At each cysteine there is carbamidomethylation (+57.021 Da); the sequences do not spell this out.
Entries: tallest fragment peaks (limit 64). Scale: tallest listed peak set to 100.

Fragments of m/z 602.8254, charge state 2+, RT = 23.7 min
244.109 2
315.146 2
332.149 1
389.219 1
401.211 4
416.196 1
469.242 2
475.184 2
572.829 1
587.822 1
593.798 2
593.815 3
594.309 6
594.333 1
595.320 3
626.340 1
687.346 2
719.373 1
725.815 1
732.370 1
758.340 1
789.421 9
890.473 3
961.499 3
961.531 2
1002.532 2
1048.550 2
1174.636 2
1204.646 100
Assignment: RSLEGSGVMIR
Est. probability: 90%
Calculated monoisotopic mass: 1203.6394 Da
Matched intensity: 73%
Cleavages seen: 4 of 10
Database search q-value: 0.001
Protein match: Outer membrane protein (CCNA_00201, A0A0H3C5D4)
Residues: 95-105
Taxon: Caulobacter vibrioides
Order not shown by the fragments: L3-E4, G5-G7, V8-R11
Identified fragments: 719.373 y7, 961.499 y9, 1048.550 y10, 687.346 b7, 469.242 b4-NH3, 593.815 p-H2O(2+), 594.309 p-NH3(2+), 1204.646 p

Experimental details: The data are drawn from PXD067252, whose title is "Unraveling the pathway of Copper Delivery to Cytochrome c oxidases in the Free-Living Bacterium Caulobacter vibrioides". The specimen is from Caulobacter vibrioides NA1000. Sample conditions: strain: NA1000; material: whole cells. Digestion: trypsin. Analysis was carried out on timsTOF Pro.